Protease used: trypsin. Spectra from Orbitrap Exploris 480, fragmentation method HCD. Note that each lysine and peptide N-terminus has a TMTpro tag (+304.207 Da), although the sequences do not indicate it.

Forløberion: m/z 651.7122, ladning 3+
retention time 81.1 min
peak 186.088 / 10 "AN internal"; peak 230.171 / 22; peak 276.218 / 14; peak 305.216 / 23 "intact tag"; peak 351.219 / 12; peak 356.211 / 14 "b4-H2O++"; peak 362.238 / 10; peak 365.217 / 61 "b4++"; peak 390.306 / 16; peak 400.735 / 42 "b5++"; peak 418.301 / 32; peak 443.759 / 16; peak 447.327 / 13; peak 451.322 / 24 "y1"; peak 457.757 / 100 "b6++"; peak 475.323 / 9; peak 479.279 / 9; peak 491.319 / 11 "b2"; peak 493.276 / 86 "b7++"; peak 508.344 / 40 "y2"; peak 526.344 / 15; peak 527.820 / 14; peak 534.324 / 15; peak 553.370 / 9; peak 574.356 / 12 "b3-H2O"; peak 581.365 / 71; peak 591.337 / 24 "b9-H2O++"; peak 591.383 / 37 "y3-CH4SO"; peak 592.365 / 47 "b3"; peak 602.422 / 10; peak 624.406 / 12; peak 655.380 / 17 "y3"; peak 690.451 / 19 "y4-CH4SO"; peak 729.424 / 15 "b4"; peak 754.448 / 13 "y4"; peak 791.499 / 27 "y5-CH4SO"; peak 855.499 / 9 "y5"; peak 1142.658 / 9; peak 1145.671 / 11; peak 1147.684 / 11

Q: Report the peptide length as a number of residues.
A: Peptide length = 13 residues.

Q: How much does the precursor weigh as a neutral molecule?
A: Neutral mass: 1952.115 Da; formula: (m/z − 1.00728) × 3.

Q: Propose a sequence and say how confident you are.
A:
1) SVTHANALTVM(+15.99)GK - secure

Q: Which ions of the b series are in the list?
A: b2, b3, b4, b5, b6 and b7.

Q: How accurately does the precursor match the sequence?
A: The computed m/z is 651.7076; the error is therefore +7.0 ppm.

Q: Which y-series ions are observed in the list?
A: y1, y2, y3, y4 and y5.